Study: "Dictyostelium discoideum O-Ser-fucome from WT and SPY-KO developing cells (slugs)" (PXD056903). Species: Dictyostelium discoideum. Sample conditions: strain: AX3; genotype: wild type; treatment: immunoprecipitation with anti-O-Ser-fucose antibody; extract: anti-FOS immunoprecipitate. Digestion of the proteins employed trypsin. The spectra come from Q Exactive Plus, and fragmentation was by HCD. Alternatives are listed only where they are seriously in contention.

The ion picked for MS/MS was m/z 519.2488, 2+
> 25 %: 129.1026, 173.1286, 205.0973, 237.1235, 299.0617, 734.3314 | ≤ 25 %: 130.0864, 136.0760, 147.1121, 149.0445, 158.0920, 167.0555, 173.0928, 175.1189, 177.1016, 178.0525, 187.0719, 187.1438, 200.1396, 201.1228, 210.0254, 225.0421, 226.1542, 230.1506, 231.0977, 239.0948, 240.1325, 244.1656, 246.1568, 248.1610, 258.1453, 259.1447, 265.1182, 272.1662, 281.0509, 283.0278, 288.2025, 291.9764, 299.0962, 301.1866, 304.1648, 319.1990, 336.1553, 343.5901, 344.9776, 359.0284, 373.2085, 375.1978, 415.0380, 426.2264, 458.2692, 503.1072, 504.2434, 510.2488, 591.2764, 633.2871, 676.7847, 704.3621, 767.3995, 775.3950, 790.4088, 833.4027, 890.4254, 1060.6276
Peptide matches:
1. FGVTEEEAR - 99%
Mods: none
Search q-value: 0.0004
Protein match: Uncharacterized protein (DDB_G0289469, Q54HG8)
Taxon: Dictyostelium discoideum
Neutral mass: 1036.483 Da
Order not shown by the fragments: none
Fragment matches: 175.1189 y1; 246.1568 y2; 375.1978 y3; 504.2434 y4; 633.2871 y5; 734.3314 y6; 833.4027 y7; 890.4254 y8; 205.0973 b2; 304.1648 b3; 158.0920 y1-NH3; 177.1016 a2; 510.2488 parent-H2O²⁺; 240.1325 GVT-H2O internal; 258.1453 GVT internal